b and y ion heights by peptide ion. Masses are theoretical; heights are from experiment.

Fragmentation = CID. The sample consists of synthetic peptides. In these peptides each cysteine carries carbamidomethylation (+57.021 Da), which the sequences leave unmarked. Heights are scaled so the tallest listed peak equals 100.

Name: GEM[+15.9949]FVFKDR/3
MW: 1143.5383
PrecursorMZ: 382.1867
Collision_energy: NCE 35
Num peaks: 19
175.119 2 y1
187.071 19 b2
209.624 1 y3 2+
283.158 5 y4 2+
290.146 2 y2
332.692 4 y5 2+
334.107 2 b3
406.227 12 y6 2+
418.241 2 y3
428.207 1 b7 2+
479.744 100 y7 2+
485.721 1 b8 2+
544.266 2 y8 2+
565.309 3 y4
580.244 1 b5
664.378 1 y5
727.312 1 b6
811.446 1 y6
958.482 1 y7

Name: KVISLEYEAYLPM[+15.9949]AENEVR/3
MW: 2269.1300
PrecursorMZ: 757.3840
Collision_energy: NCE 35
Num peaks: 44
228.171 1 b2
259.140 1 y4 2+
271.189 1 b5 2+
274.187 3 y2
341.255 1 b3
359.180 2 y6 2+
403.230 10 y3
417.242 1 b7 2+
428.287 4 b4
432.698 1 y7 2+
481.224 100 y8 2+
481.763 100 b8 2+
517.273 9 y4
517.282 9 b9 2+
537.766 19 y9 2+
541.371 4 b5
598.814 25 b10 2+
646.315 16 y5
655.356 26 b11 2+
670.413 14 b6
717.353 15 y6
777.400 8 b13 2+
800.869 3 y13 2+
812.918 3 b14 2+
833.477 3 b7
864.388 6 y7
865.391 2 y14 2+
877.440 9 b15 2+
921.933 2 y15 2+
934.461 4 b16 2+
961.441 98 y8
962.519 51 b8
965.449 7 y16 2+
998.982 7 b17 2+
1021.991 3 y17 2+
1033.556 8 b9
1048.516 13 b18 2+
1071.525 4 y18 2+
1074.525 8 y9
1196.620 21 b10
1237.588 3 y10
1309.704 29 b11
1437.668 1 y12
1553.792 1 b13

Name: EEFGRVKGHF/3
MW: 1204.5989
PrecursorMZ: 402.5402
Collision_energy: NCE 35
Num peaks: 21
166.086 74 y1
244.634 2 y4 2+
259.092 7 b2
294.169 4 y5 2+
303.145 1 y2
310.145 1 b5 2+
359.680 10 b6 2+
360.167 10 y3
372.219 5 y6 2+
400.730 14 y7 2+
406.161 1 b3
423.727 1 b7 2+
452.238 1 b8 2+
463.182 1 b4
474.264 100 y8 2+
488.262 5 y4
520.767 67 b9 2+
538.785 8 y9 2+
587.330 2 y5
718.352 1 b6
903.468 1 b8